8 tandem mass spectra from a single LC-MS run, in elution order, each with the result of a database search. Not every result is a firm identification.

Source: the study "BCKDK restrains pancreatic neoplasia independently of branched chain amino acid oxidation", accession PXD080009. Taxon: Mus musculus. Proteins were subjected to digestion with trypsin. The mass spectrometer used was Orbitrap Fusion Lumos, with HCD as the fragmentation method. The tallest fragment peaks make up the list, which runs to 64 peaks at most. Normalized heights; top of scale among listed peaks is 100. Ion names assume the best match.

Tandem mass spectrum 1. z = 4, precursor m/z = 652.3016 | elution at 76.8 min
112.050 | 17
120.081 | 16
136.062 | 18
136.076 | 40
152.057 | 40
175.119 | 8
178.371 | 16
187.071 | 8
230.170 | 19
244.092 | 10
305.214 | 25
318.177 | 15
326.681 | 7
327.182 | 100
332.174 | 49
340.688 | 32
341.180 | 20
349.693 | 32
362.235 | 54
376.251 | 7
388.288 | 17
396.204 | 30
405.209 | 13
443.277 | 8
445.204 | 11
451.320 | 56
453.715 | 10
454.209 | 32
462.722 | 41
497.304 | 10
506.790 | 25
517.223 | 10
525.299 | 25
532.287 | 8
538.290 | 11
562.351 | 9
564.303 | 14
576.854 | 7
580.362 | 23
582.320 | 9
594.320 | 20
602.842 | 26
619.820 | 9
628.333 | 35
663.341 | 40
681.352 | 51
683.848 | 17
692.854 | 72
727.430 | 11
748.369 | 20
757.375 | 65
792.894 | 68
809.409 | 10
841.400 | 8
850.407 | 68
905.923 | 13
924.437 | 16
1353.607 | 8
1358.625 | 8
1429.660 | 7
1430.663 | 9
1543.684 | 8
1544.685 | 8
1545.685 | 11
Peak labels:
| m/z | ion |
|---|---|
| 451.320 | y1 |
| 580.362 | y2 |
| 727.430 | y3 |
| 506.790 | y5(2+) |
| 564.303 | y6(2+) |
| 628.333 | y7(2+) |
| 692.854 | y8(2+) |
| 757.375 | y9(2+) |
| 792.894 | y10(2+) |
| 850.407 | y11(2+) |
| 362.235 | b1 |
| 525.299 | b2 |
| 562.351 | y2-18 |
| 619.820 | y7-17(2+) |
| 683.848 | y8-18(2+) |
| 748.369 | y9-18(2+) |
| 841.400 | y11-18(2+) |
| 905.923 | y12-17(2+) |
| 594.320 | b3-98 |
| 681.352 | b4-98 |
| 809.409 | b5-98 |
| 924.437 | b6-98 |
| 497.304 | a2 |
| 187.071 | internal DA |
| 244.092 | internal QD |
| 120.081 | imm F |
| 136.076 | imm Y |
| 305.214 | whole tag |
Possible sequences:
1. (tmtpro)-GYS(ph)SQDAEEQDREFEK(tmtpro), moderate, 80%
2. (tmtpro)-GYSS(ph)QDAEEQDREFEK(tmtpro), very low, 20%
The peaks do not settle the modification site.
Measured neutral mass: 2605.177 Da

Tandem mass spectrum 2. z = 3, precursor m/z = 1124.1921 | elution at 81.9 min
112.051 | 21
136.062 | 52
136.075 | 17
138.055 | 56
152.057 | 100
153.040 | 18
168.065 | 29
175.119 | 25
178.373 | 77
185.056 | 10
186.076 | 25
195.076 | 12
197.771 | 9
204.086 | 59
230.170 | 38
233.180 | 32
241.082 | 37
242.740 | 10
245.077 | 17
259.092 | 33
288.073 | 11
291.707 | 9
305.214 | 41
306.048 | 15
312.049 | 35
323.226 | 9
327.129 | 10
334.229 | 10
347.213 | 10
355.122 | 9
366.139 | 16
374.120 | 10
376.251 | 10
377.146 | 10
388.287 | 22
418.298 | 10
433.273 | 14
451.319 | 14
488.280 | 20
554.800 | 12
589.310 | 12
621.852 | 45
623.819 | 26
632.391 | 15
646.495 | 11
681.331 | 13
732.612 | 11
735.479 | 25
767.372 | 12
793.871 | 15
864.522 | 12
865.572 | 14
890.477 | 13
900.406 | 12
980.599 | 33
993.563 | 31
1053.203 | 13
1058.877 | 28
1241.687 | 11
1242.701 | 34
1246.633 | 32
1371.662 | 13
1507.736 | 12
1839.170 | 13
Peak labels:
| m/z | ion |
|---|---|
| 175.119 | y1 |
| 735.479 | y3 |
| 864.522 | y4 |
| 993.563 | y5 |
| 554.800 | y6(2+) |
| 433.273 | b1 |
| 865.572 | b2 |
| 980.599 | b3 |
| 1242.701 | b5 |
| 621.852 | b5(2+) |
| 488.280 | y5-18(2+) |
| 589.310 | y7-98(2+) |
| 305.214 | whole tag |
Possible sequences:
1. (tmtpro)-QK(tmtpro)DFDISEQNDS(ph)S(ph)DEEK(tmtpro)QR, high, 85%
2. (tmtpro)-QK(tmtpro)DFDIS(ph)EQNDSS(ph)DEEK(tmtpro)QR, very low, 10%
The peaks do not settle the modification site.
Measured neutral mass: 3369.554 Da
Order not fixed by the main ion series: F4-D5, I6-S13, K17-Q18

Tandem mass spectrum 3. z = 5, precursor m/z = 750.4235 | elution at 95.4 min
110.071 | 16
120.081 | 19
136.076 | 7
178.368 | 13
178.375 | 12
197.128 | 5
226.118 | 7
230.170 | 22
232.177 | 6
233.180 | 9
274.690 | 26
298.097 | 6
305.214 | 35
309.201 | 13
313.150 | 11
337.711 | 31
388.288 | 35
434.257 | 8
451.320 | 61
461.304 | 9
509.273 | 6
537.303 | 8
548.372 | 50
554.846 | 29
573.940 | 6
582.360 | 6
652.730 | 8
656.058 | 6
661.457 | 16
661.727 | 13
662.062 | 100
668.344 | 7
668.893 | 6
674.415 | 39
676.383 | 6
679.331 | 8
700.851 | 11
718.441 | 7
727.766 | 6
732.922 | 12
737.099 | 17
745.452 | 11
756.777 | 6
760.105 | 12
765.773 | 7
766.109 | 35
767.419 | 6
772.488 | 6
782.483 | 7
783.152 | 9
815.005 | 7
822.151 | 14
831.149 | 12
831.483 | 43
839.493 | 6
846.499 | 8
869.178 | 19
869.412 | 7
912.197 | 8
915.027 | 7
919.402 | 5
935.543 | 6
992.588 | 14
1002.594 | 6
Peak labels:
| m/z | ion |
|---|---|
| 451.320 | y1 |
| 548.372 | y2 |
| 274.690 | y2(2+) |
| 434.257 | b1 |
| 676.383 | b3 |
| 554.846 | b4(2+) |
| 668.893 | b6(2+) |
| 732.922 | b7(2+) |
| 992.588 | b9(2+) |
| 662.062 | b9(3+) |
| 737.099 | b11(3+) |
| 766.109 | b12(3+) |
| 831.483 | b14(3+) |
| 869.178 | b15(3+) |
| 935.543 | b17(3+) |
| 309.201 | y3-98(2+) |
| 674.415 | y4-98 |
| 337.711 | y4-98(2+) |
| 745.452 | y5-98 |
| 846.499 | y6-98 |
| 197.128 | internal PV |
| 226.118 | internal PQ |
| 313.150 | internal PQS |
| 509.273 | internal PQSPV |
| 772.488 | internal LEK(tmtpro)P |
| 305.214 | whole tag |
Possible sequences:
1. (tmtpro)-ELEK(tmtpro)PMQSK(tmtpro)PQSPVIQATAGS(ph)PK(tmtpro), very high, 99%
Measured neutral mass: 3747.081 Da
Order not fixed by the main ion series: L2-E3, P5-M6, S8-K9, P10-Q11, P13-V14, Q16-A17, T18-S21

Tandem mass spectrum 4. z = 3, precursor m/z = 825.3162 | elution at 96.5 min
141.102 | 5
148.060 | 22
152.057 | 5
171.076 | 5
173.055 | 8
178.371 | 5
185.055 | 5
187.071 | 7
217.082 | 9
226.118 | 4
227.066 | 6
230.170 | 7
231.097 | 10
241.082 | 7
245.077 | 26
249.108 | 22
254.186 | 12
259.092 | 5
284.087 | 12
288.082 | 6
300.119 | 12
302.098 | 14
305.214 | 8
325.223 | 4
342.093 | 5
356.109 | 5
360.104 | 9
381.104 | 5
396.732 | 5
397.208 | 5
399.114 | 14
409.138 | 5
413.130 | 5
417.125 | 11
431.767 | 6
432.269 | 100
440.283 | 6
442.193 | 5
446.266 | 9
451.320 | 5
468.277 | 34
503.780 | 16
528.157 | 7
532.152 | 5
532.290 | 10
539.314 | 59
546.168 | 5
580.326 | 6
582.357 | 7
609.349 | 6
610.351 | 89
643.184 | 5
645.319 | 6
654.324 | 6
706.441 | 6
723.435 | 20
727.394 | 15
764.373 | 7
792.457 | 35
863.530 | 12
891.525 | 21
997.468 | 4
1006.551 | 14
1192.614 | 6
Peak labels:
| m/z | ion |
|---|---|
| 148.060 | y1 |
| 249.108 | y2 |
| 409.138 | y3 |
| 468.277 | b1 |
| 539.314 | b2 |
| 610.351 | b3 |
| 723.435 | b4 |
| 231.097 | y2-18 |
| 792.457 | b5-98 |
| 891.525 | b6-98 |
| 1006.551 | b7-98 |
| 1192.614 | b9-98 |
| 440.283 | a1 |
| 582.357 | a3 |
| 173.055 | internal DG |
| 187.071 | internal GE |
| 217.082 | internal ED-28 |
| 227.066 | internal ED-18 |
| 245.077 | internal ED |
| 284.087 | internal DGE-18 |
| 288.082 | internal GDD |
| 302.098 | internal DGE |
| 342.093 | internal DED-18 |
| 360.104 | internal DED |
| 417.125 | internal DGED |
| 305.214 | whole tag |
Possible sequences:
1. (tmtpro)-YAALS(ph)VDGEDEDEGDDC(cam)TE, very high, 99%
Measured neutral mass: 2472.927 Da
Order not fixed by the main ion series: S5-D16

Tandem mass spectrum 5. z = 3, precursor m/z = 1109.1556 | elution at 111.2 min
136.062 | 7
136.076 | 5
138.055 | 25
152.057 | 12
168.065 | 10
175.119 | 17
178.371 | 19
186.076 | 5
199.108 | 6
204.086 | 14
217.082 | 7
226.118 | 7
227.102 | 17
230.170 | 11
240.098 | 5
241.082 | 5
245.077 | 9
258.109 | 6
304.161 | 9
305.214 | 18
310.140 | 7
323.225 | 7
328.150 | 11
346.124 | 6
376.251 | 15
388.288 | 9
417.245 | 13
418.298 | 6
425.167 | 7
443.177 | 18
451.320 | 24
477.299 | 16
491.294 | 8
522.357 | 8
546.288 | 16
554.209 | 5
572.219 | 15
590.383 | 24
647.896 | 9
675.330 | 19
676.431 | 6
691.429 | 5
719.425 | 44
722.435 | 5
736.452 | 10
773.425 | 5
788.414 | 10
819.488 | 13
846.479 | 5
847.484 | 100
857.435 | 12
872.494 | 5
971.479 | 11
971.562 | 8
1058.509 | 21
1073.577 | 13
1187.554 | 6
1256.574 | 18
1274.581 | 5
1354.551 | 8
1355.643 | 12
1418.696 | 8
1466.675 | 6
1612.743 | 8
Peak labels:
| m/z | ion |
|---|---|
| 175.119 | y1 |
| 304.161 | y2 |
| 417.245 | y3 |
| 546.288 | y4 |
| 675.330 | y5 |
| 788.414 | y6 |
| 376.251 | b1 |
| 477.299 | b2 |
| 590.383 | b3 |
| 719.425 | b4 |
| 847.484 | b5 |
| 1073.577 | b7 |
| 1418.696 | b10 |
| 857.435 | y7-98 |
| 971.479 | y8-98 |
| 1058.509 | y9-98 |
| 1187.554 | y10-98 |
| 1354.551 | y11-98 |
| 691.429 | a4 |
| 819.488 | a5 |
| 199.108 | internal PE-28 |
| 217.082 | internal TD |
| 226.118 | internal QP |
| 227.102 | internal PE |
| 240.098 | internal EQ-18 |
| 245.077 | internal DE |
| 258.109 | internal EQ |
| 310.140 | internal PET-18 |
| 328.150 | internal PET |
| 346.124 | internal ETD |
| 443.177 | internal PETD |
| 572.219 | internal PETDE |
| 305.214 | whole tag |
Possible sequences:
1. (tmtpro)-ATLEQPETDEVEQVS(ph)ESNS(ph)IEELER, high, 95%
Measured neutral mass: 3324.445 Da
Order not fixed by the main ion series: P6-E7, T8-E10, V11-S19

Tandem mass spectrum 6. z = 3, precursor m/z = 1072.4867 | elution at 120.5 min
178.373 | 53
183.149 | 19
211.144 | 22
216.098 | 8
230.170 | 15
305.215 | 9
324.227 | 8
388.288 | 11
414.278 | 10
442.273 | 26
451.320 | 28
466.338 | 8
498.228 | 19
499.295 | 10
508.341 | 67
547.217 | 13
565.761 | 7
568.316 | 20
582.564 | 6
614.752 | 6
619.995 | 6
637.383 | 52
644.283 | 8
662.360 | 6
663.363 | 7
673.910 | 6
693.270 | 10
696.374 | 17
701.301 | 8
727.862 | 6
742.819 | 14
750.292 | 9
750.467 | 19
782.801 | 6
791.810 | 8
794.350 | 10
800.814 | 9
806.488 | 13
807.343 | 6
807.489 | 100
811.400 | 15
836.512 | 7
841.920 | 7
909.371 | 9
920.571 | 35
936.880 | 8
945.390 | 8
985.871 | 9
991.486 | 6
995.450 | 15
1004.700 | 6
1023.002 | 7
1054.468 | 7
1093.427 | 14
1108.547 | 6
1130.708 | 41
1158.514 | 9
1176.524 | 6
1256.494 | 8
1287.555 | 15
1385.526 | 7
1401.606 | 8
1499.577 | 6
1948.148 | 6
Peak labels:
| m/z | ion |
|---|---|
| 451.320 | y1 |
| 508.341 | y2 |
| 637.383 | y3 |
| 750.467 | y4 |
| 807.489 | y5 |
| 920.571 | y6 |
| 1130.708 | y8 |
| 442.273 | b1 |
| 499.295 | b2 |
| 794.350 | b5 |
| 909.371 | b6 |
| 568.316 | b3-98 |
| 696.374 | b5-98 |
| 811.400 | b6-98 |
| 1093.427 | b8-98 |
| 547.217 | b8-98(2+) |
| 1256.494 | b9-98 |
| 1385.526 | b10-98 |
| 693.270 | b10-98(2+) |
| 1499.577 | b11-98 |
| 750.292 | b11-98(2+) |
| 800.814 | b12-98(2+) |
| 414.278 | a1 |
| 183.149 | internal PL-28 |
| 211.144 | internal PL |
| 216.098 | internal NT |
| 324.227 | internal PLL |
| 305.215 | whole tag |
Possible sequences:
1. (tmtpro)-HGS(ph)GADS(ph)DYENTQSGDPLLGLEGK(tmtpro), very high, 99%
Measured neutral mass: 3214.438 Da
Order not fixed by the main ion series: S3-A5, S7-D16, P17-L18

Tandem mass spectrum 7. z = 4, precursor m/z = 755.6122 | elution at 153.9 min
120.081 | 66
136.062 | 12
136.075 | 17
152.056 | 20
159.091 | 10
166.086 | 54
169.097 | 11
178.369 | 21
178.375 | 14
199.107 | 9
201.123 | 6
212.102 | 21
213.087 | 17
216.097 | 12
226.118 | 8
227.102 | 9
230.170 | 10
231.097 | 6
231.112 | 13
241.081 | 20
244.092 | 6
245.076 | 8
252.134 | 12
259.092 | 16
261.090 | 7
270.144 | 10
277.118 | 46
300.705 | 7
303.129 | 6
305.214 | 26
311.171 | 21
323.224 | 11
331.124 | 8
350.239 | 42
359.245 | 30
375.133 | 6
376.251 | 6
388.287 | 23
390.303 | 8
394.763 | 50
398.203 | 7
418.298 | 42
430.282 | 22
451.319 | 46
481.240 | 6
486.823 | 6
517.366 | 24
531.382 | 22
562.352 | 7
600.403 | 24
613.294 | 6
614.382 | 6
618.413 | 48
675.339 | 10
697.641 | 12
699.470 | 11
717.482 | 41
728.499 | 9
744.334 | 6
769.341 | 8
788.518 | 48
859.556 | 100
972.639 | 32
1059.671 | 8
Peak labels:
| m/z | ion |
|---|---|
| 166.086 | y1 |
| 418.298 | b1 |
| 517.366 | b2 |
| 618.413 | b3 |
| 717.482 | b4 |
| 788.518 | b5 |
| 859.556 | b6 |
| 972.639 | b7 |
| 1059.671 | b8 |
| 277.118 | y2-18 |
| 600.403 | b3-18 |
| 699.470 | b4-18 |
| 390.303 | a1 |
| 169.097 | internal PA |
| 201.123 | internal VT |
| 212.102 | internal NP |
| 216.097 | internal SQ |
| 231.097 | internal EE-28 |
| 241.081 | internal EE-18 |
| 244.092 | internal QD |
| 259.092 | internal EE |
| 261.090 | internal ME |
| 303.129 | internal STN |
| 311.171 | internal PNV |
| 331.124 | internal SQD |
| 375.133 | internal NME |
| 398.203 | internal PNVS |
| 613.294 | internal PNVSTN |
| 120.081 | imm F |
| 305.214 | whole tag |
Possible sequences:
1. (tmtpro)-IVTVAAISQDSNPAT(ph)PNVSTNMEEF, very low, 35%
2. (tmtpro)-IVTVAAISQDSNPATPNVS(ph)TNMEEF, very low, 25%
3. (tmtpro)-IVTVAAISQDS(ph)NPATPNVSTNMEEF, very low, 15%
4. (tmtpro)-IVTVAAISQDSNPATPNVST(ph)NMEEF, very low, 10%
The peaks do not settle the modification site.
Measured neutral mass: 3018.420 Da

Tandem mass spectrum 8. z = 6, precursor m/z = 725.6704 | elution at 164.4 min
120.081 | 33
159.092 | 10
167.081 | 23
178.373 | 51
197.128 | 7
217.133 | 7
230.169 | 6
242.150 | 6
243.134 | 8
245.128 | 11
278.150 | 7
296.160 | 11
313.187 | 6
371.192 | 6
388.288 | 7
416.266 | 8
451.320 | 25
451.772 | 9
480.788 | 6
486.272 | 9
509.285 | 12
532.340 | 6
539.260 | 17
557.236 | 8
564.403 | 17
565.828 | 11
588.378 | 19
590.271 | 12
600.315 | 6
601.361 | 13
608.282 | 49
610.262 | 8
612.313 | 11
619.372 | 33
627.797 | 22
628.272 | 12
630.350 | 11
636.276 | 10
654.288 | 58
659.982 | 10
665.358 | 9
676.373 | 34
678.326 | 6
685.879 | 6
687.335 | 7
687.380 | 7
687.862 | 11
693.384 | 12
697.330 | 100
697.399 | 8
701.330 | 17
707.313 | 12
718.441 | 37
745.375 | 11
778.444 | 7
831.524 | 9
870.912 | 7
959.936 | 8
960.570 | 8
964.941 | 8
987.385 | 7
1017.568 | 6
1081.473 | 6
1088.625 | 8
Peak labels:
| m/z | ion |
|---|---|
| 451.320 | y1 |
| 588.378 | y2 |
| 451.772 | y5(2+) |
| 1017.568 | y6 |
| 509.285 | y6(2+) |
| 565.828 | y7(2+) |
| 630.350 | y8(2+) |
| 687.862 | y9(2+) |
| 745.375 | y10(2+) |
| 532.340 | b3 |
| 619.372 | b4 |
| 718.441 | b5 |
| 831.524 | b6 |
| 960.570 | b7 |
| 1088.625 | b8 |
| 1081.473 | y16-98(2+) |
| 601.361 | b4-18 |
| 371.192 | internal LEQ |
| 486.272 | internal QIPF |
| 600.315 | internal PFLQN |
| 120.081 | imm F |
Possible sequences:
1. (tmtpro)-LGGSVLEQIPFLQNC(cam)EDEDS(ph)DEDDELDSVQHK(tmtpro), high, 90%
Measured neutral mass: 4347.979 Da
Order not fixed by the main ion series: L1-G3, I9-E22, S28-Q30